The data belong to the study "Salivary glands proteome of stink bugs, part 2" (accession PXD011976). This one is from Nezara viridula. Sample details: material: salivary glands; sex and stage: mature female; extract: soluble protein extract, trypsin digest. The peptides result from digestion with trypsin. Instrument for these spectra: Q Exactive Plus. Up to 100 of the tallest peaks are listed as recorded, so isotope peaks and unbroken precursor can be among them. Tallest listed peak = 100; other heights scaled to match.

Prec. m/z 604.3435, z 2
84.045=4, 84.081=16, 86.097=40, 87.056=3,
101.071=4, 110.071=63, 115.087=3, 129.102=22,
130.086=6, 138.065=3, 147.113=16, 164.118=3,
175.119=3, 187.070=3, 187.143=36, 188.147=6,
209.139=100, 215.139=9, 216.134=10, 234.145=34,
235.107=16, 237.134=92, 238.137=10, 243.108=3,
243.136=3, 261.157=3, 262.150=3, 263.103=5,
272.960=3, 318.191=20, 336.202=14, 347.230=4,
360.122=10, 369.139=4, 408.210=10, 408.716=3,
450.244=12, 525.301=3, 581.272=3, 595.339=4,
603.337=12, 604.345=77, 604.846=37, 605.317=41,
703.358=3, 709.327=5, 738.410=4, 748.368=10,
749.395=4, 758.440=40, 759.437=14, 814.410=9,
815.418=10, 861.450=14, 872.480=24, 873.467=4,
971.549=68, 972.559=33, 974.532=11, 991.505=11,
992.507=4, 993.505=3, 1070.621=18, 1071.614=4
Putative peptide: HVVNPSGGLISK
Assignment confidence: secure, 99%
Mods: none
Calculated mass: 1206.6721 Da
Explained intensity: 76%
Cleavages seen: 8 of 11
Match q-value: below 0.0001
Protein: Sterol carrier protein 2 (NEZAVI_LOCUS4438, A0A9P0H384)
Position in protein: 334-345
Measured neutral mass: 1206.672 Da
Fragment annotation: 84.081: imm(K-17), 86.097: imm(L/I), 87.056: imm(N), 110.071: imm(H), 129.102: y1-18, 130.086: y1-17, 147.113: y1, 209.139: a2, 216.134: y2-18, 234.145: y2, 237.134: b2, 238.137: b2 isotope, 318.191: b3-18, 336.202: b3, 347.230: y3, 450.244: b4, 525.301: PSGGLI internal, 595.339: precursor-18^2+, 604.345: precursor^2+, 604.846: precursor^2+ isotope, 748.368: b8, 758.440: y8, 759.437: y8 isotope, 861.450: b9, 872.480: y9, 971.549: y10, 972.559: y10 isotope, 974.532: b10, 1070.621: y11